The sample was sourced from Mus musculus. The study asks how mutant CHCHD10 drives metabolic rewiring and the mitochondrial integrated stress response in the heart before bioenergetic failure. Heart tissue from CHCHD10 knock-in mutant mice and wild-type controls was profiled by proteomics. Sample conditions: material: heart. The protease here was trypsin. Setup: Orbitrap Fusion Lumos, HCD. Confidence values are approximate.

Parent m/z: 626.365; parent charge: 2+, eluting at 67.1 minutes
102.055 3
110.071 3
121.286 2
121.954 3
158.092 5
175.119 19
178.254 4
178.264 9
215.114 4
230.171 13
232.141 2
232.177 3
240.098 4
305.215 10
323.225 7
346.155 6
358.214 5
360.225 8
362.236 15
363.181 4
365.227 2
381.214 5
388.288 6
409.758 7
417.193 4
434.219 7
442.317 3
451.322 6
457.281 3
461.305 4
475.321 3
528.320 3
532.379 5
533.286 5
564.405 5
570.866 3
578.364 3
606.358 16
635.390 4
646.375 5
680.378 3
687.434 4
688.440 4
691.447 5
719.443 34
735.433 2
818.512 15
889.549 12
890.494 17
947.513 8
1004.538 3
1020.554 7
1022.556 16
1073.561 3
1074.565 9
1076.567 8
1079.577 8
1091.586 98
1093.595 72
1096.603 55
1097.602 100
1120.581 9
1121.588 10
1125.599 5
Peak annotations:
175.119,y1 +R
232.141,y2 +G
363.181,y3 +M
434.219,y4 +A
533.286,y5 +V
646.375,y6 +L
890.494,y8 +PF
362.236,b1 +(tmtpro)-G
606.358,b3 +PF
719.443,b4 +L
818.512,b5 +V
889.549,b6 +A
158.092,y1-NH3
215.114,y2-NH3
346.155,y3-NH3
417.193,y4-NH3
578.364,a3
691.447,a4
358.214,internal PFL
457.281,internal PFLV
528.320,internal PFLVA
305.215,whole tag
Putative peptide: (tmtpro)-GPFLVAMGR [99%]
Modifications: a TMTpro tag on the N-terminus; Matched intensity: 27%; Bonds covered: 7 of 8; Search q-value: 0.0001; Protein match: LIM domain-binding protein 3 (Ldb3, Q9JKS4); Residues: 556-564; Organism: Mus musculus; Observed mass: 1250.715 Da; Order taken from the database: P2-F3